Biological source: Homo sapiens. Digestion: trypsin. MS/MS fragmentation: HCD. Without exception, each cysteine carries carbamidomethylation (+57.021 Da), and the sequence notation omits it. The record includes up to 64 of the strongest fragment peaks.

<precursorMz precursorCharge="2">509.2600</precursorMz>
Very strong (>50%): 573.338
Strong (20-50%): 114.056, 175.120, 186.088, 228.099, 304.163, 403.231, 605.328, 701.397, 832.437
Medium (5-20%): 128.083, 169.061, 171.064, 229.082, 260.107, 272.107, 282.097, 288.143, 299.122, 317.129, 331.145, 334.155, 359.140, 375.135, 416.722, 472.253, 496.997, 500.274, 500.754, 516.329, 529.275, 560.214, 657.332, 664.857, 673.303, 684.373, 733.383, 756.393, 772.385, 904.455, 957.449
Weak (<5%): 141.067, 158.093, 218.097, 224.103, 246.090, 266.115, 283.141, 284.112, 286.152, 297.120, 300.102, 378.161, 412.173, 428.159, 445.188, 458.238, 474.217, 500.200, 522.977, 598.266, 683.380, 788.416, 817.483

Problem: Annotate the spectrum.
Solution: 175.120 [y1], 304.163 [y2], 403.231 [y3], 573.338 [y5], 701.397 [y6], 832.437 [y7], 416.722 [y7^2], 186.088 [b2], 317.129 [b3], 445.188 [b4], 286.152 [y2-H2O], 683.380 [y6-H2O], 684.373 [y6-NH3], 169.061 [b2-NH3], 299.122 [b3-H2O], 300.102 [b3-NH3], 428.159 [b4-NH3], 598.266 [b6-NH3], 158.093 [a2], 500.754 [precursor-NH3^2], 218.097 [int(NM-CO)], 246.090 [int(NM)], 260.107 [int(MQ)]

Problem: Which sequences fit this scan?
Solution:
* ANMQGLVER - 90%

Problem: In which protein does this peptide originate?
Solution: Adenylyl cyclase-associated protein 2 (CAP2, P40123), residues 2 to 10.

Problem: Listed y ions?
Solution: y1, y2, y3, y5, y6 and y7.

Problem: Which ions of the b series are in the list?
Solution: b2, b3 and b4.